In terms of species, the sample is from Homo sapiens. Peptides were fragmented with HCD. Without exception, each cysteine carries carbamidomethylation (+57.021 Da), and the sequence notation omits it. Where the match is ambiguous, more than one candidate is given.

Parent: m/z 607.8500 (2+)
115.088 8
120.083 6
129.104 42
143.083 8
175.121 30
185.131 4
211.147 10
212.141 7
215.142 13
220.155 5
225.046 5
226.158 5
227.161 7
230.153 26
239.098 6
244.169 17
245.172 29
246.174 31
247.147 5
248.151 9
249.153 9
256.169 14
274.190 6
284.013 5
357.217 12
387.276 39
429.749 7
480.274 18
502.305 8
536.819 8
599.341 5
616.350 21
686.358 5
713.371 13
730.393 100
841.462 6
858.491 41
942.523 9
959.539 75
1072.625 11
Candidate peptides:
  AAITKNNDLVR - 99%
Formula: C51H91N17O17
Cleavages seen: 9 of 10
Order not shown by the fragments: none
Assignments:
  175.121 y1
  274.190 y2
  387.276 y3
  502.305 y4
  616.350 y5
  730.393 y6
  858.491 y7
  429.749 y7 2+
  959.539 y8
  480.274 y8 2+
  1072.625 y9
  536.819 y9 2+
  143.083 b2
  256.169 b3
  357.217 b4
  713.371 y6-NH3
  841.462 y7-NH3
  115.088 a2
  599.341 p-NH3 2+
  185.131 internal AI
  212.141 internal TK-H2O
  215.142 internal IT
  230.153 internal TK